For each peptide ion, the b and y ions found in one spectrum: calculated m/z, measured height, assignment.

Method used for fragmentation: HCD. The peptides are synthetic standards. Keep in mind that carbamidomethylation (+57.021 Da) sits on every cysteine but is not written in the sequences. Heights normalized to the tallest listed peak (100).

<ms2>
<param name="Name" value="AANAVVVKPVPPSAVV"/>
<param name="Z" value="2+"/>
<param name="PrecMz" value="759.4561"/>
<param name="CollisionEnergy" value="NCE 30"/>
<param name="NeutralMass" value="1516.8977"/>
<mz_values>118.0863 143.0815 217.1547 257.1244 288.1918 328.1616 425.7609 427.2299 472.2766 475.2951 523.8215 526.2984 569.3293 572.3478 615.8639 625.3668 651.3824 753.4617 765.4505 850.5145 893.5455 949.5829 992.6139 1046.6357 1091.6823 1190.7507 1230.7205 1261.7878 1301.7576</mz_values>
<intensity_values>2 5 19 38 1 74 2 66 6 1 5 34 100 2 3 18 3 3 9 4 15 36 16 3 32 11 2 2 11</intensity_values>
<label>"y1" "b2" "y2" "b3" "y3" "b4" "b9++" "b5" "y5" "b10++" "b11++" "b6" "y6" "b12++" "b13++" "b7" "b14++" "b8" "y8" "b9" "y9" "b10" "y10" "b11" "y11" "y12" "b13" "y13" "b14"</label>
</ms2>

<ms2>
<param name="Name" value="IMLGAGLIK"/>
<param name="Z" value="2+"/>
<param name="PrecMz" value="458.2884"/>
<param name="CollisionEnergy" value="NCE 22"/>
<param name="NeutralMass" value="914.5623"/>
<mz_values>147.1128 245.1318 260.1969 336.2262 358.2159 401.7464 430.3024 501.3395 558.3610 671.4450 802.4855</mz_values>
<intensity_values>1 41 1 3 4 4 1 2 25 100 22</intensity_values>
<label>"y1" "b2" "y2" "y7++" "b3" "y8++" "y4" "y5" "y6" "y7" "y8"</label>
</ms2>

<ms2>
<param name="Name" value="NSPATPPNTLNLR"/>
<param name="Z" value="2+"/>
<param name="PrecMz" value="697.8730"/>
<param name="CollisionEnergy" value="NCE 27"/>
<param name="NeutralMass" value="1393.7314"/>
<mz_values>175.1190 202.0822 299.1350 370.1721 402.2459 414.2403 462.7667 471.2198 513.2905 515.3300 597.3355 616.3777 640.8515 827.4734 924.5261 1025.5739 1096.6110 1193.6637</mz_values>
<intensity_values>1 8 4 6 2 2 65 14 11 1 63 1 2 9 100 13 5 7</intensity_values>
<label>"y1" "b2" "b3" "b4" "y3" "y7++" "y8++" "b5" "y9++" "y4" "y11++" "y5" "y12++" "y7" "y8" "y9" "y10" "y11"</label>
</ms2>

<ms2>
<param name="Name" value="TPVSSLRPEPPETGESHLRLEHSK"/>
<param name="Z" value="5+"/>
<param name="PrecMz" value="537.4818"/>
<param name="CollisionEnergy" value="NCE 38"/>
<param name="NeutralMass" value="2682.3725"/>
<mz_values>147.1128 199.1077 234.1448 298.1761 371.2037 385.2082 419.7427 441.7614 472.2402 484.2640 500.2463 510.2909 532.7904 553.8069 613.3304 618.3282 646.8389 697.3628 700.3591 741.4254 761.8840 769.4315 796.0752 810.4105 882.5156 967.5208 1064.5735 1106.6066</mz_values>
<intensity_values>27 54 48 16 26 13 10 6 7 100 6 12 32 36 10 13 45 51 6 18 10 50 10 12 17 18 6 9</intensity_values>
<label>"y1" "b2" "y2" "b3" "y3" "b4" "b8++" "y7++" "b5" "b9++" "y4" "y8++" "b10++" "y9++" "y5" "y10++" "y11++" "y12++" "y18+++" "b7" "y13++" "y6" "y21+++" "y14++" "y7" "b9" "b10" "y9"</label>
</ms2>

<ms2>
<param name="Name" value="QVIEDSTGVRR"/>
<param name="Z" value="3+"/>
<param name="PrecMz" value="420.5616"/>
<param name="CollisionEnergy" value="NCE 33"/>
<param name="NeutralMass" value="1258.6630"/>
<mz_values>175.1190 228.1343 244.1586 294.6824 331.2201 338.1985 395.7119 460.2332 487.3099 516.7753 543.2829 566.3094 588.3576 675.3896 790.4166 919.4592</mz_values>
<intensity_values>29 4 4 4 2 87 46 92 4 100 2 11 2 3 3 2</intensity_values>
<label>"y1" "b2" "y4++" "y5++" "y2" "y6++" "y7++" "y8++" "y4" "y9++" "b10++" "y10++" "y5" "y6" "y7" "y8"</label>
</ms2>

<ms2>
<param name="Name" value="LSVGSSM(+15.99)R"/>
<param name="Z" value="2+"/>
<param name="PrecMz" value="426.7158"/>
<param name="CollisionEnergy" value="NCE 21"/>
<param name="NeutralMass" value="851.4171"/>
<mz_values>175.1190 201.1234 300.1918 326.6578 357.2133 370.1738 409.1864 496.2184 553.2399 652.3083 739.3403</mz_values>
<intensity_values>1 49 2 50 3 7 7 16 100 74 42</intensity_values>
<label>"y1" "b2" "b3" "y6++" "b4" "y7++" "y3" "y4" "y5" "y6" "y7"</label>
</ms2>

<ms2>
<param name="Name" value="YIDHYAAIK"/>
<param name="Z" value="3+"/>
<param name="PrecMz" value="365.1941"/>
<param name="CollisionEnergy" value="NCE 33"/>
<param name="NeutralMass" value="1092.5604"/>
<mz_values>147.1128 260.1969 277.1547 331.2340 351.7003 402.2711 409.2138 465.7558 529.2405 565.3344 692.3038 702.3933 763.3409 817.4203</mz_values>
<intensity_values>100 29 2 19 41 31 31 6 13 38 3 10 3 10</intensity_values>
<label>"y1" "y2" "b2" "y3" "y6++" "y4" "y7++" "y8++" "b4" "y5" "b5" "y6" "b6" "y7"</label>
</ms2>

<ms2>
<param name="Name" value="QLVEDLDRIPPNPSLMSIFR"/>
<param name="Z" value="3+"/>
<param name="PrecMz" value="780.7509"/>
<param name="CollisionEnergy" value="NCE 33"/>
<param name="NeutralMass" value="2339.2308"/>
<mz_values>175.1190 242.1499 341.2183 475.7600 522.3035 629.8343 653.3439 764.4269 766.4280 821.9403 853.4600 878.4824 935.9958 950.5128 953.4906 969.5000 1000.5172 1050.0514 1064.5558 1082.5841 1106.5934 1161.6085 1258.6613</mz_values>
<intensity_values>48 51 21 23 12 83 12 28 26 13 26 42 36 83 11 12 74 100 30 12 11 28 25</intensity_values>
<label>"y1" "b2" "b3" "y8++" "y4" "y11++" "y5" "y13++" "y6" "y14++" "y7" "y15++" "y16++" "y8" "b17++" "b8" "y17++" "y18++" "y9" "b9" "y19++" "y10" "y11"</label>
</ms2>